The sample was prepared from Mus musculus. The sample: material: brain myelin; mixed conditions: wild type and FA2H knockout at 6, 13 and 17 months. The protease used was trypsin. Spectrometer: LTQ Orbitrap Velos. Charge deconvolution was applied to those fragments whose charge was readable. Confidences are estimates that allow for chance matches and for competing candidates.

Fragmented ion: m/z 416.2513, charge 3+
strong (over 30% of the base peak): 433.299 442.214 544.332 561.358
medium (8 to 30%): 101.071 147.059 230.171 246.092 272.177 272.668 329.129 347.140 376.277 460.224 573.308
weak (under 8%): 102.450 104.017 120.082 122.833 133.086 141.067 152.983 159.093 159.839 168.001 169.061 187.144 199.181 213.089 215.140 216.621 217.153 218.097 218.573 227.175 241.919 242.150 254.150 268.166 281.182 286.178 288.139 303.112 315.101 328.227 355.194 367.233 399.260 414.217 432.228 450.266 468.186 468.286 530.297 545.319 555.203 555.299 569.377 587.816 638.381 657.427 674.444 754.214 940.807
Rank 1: C(+71.04)ATILLQGK(+229.16)
Assignment confidence: confident, 99%
Mods: propionamide on C1 and a TMT 6/10/11-plex tag on K9
Chemical formula: C52[13C]4H100N13[15N]O15S
Explained intensity: 81%
Backbone bonds with an ion: 7 of 8
From protein: Sodium/potassium-transporting ATPase subunit alpha-3 (Atp1a3, Q6PIC6)
Protein's organism: Mus musculus
Measured neutral mass: 1245.732 Da
Order taken from the database: C1-A2
Explained peaks: 101.071 (imm(Q)) | 147.059 (a1) | 187.144 (int TI-CO) | 199.181 (int IL-CO) | 215.140 (int TI) | 217.153 (y2^2) | 218.097 (a2) | 227.175 (int IL) | 230.171 (tag ion) | 242.150 (int LQ) | 246.092 (b2) | 268.166 (int ATI-H2O) | 272.668 (y3-NH3^2) | 281.182 (y3^2) | 286.178 (int ATI) | 328.227 (int TIL) | 329.129 (b3-H2O) | 347.140 (b3) | 376.277 (y1) | 399.260 (int ATIL) | 432.228 (a4) | 433.299 (y2) | 442.214 (b4-H2O) | 460.224 (b4) | 544.332 (y3-NH3) | 555.299 (b5-H2O) | 561.358 (y3) | 573.308 (b5) | 674.444 (y4)